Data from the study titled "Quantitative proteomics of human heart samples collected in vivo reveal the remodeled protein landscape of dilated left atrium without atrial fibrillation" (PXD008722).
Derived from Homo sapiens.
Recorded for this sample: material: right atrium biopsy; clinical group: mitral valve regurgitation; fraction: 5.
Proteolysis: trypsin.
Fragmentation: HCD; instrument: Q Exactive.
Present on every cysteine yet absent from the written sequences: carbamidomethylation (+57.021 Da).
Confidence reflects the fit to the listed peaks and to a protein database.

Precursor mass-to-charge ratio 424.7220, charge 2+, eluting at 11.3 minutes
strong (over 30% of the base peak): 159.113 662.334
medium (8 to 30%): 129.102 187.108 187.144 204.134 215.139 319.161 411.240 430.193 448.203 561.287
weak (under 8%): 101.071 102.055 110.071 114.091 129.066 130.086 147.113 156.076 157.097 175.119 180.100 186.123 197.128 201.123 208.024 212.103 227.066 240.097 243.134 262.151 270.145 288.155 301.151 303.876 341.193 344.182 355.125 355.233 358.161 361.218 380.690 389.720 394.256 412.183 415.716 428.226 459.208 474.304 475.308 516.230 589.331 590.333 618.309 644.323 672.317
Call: SVTLEDGK
ID confidence: almost certain
Next best: none
Modifications: none | Formula: C35H61N9O15 | Intensity explained: 82% | Bond coverage: 6 of 7 | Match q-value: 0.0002 | Protein match: NADP-dependent malic enzyme, mitochondrial (ME3, Q16798) | Precursor neutral mass: 847.429 Da | Stretches of unproven order: S1-V2
Marked peaks: 102.055 [imm. E], 129.102 [y1-H2O], 130.086 [y1-NH3], 147.113 [y1], 159.113 [a2], 186.123 [y2-H2O], 187.108 [b2], 187.144 [int(TL-CO)], 197.128 [int(TL-H2O)], 201.123 [int(VT)], 204.134 [y2], 215.139 [int(TL)], 243.134 [int(LE)], 270.145 [b3-H2O], 288.155 [b3], 301.151 [y3-H2O], 319.161 [y3], 344.182 [int(TLE)], 358.161 [int(LED)], 415.716 [precursor-H2O(2+)], 430.193 [y4-H2O], 448.203 [y4], 459.208 [int(TLED)], 561.287 [y5], 644.323 [y6-H2O], 662.334 [y6]